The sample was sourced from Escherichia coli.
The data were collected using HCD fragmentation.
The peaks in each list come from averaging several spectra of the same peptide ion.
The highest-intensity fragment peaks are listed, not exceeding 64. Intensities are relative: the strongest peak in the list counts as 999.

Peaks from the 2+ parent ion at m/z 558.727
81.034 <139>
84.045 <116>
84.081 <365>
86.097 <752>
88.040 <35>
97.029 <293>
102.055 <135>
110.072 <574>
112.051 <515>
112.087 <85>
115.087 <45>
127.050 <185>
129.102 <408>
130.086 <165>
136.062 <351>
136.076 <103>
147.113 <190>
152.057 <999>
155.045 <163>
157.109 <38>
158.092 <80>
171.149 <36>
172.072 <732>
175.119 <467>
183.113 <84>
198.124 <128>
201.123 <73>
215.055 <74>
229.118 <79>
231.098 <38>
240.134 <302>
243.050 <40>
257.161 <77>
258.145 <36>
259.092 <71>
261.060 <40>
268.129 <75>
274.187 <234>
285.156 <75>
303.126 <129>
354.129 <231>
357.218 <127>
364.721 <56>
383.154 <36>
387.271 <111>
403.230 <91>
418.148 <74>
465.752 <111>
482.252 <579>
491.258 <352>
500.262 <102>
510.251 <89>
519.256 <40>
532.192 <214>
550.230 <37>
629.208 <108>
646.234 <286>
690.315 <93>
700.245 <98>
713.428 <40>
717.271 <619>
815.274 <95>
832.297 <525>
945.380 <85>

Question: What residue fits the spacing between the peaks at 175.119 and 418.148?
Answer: The spacing comes out at 243.029. That corresponds to tyrosine (Y) with phosphorylation, residue mass 243.030.

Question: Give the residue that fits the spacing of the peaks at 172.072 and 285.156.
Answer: A residue mass of 113.084, that of leucine or isoleucine (L/I), matches the observed gap of 113.084.

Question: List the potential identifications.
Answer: GNLDANNY[+79.9663]R [99%]

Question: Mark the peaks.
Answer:
ion	m/z
y(1)	175.119
y(2)	418.148
y(3)	532.192
y(4)	646.234
y(5)	717.271
y(6)	832.297
y(7)	945.380
b(2)	172.072
b(3)	285.156
y(1)-H2O	157.109
y(1)-NH3	158.092
y(4)-NH3	629.208
y(5)-NH3	700.245
y(6)-NH3	815.274
b(2)-NH3	155.045
b(3)-NH3	268.129
b(4)-NH3	383.154
a(3)	257.161
Imm-L/I	86.097
Imm-D	88.040
Imm-R-NH3	112.087
Imm-Y	136.076

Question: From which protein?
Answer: 5-methyltetrahydropteroyltriglutamate--homocysteine methyltransferase (metE, P25665), residues 450 to 458.

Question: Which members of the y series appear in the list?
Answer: y1, y2, y3, y4, y5, y6 and y7.

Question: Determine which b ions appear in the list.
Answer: b2 and b3.

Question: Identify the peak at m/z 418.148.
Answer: You are looking at y(2) at m/z 418.148, which corresponds to the last 2 residues (YR), charge 1+.